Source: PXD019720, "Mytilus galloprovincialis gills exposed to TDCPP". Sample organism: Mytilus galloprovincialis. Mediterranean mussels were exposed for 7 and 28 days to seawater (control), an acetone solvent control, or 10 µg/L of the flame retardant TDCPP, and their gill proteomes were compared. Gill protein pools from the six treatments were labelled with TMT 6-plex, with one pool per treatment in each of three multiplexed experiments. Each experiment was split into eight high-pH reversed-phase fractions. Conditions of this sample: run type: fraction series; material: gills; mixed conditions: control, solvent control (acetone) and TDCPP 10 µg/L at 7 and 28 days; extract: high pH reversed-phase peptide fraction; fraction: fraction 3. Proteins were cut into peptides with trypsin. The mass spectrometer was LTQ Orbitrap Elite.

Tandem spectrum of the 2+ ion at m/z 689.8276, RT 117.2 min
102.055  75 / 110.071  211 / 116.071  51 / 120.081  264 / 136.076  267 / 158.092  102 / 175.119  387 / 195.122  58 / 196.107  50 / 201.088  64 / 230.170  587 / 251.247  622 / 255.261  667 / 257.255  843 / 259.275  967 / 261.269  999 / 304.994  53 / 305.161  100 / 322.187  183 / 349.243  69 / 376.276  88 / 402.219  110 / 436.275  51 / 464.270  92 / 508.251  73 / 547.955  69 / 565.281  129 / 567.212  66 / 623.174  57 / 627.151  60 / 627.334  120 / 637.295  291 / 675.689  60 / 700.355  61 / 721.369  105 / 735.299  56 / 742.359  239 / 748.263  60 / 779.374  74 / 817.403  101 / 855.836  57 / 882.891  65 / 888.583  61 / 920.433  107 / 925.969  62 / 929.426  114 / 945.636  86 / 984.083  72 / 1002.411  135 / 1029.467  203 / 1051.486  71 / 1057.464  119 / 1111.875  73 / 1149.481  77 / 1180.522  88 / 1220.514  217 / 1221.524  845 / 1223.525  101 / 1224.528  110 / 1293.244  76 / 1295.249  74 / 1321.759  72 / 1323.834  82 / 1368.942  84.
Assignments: 175.12 = y1, 322.19 = y2, 508.25 = y4, 637.30 = y5, 1002.41 = y8, 464.27 = b2, 627.33 = b3, 742.36 = b4, 1057.46 = b7, 158.09 = y1-NH3, 305.16 = y2-NH3, 735.30 = y6-NH3, 349.24 = a1, 436.28 = a2, 1029.47 = a7, 102.06 = imm. E, 120.08 = imm. F, 136.08 = imm. Y, 230.17 = cleaved tag
Leading candidate: [TMT6plex]-FSYDEGEFR
Estimated confidence: 0.99
Molecular formula: C60[13C]4H88N13[15N]O20
Share of listed intensity explained: 29%
Cleavages seen: 7 of 8
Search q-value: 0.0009
From protein: Uncharacterized protein (MGAL_10B054671, A0A8B6E647)
Species: Mytilus galloprovincialis
Precursor neutral mass: 1377.641 Da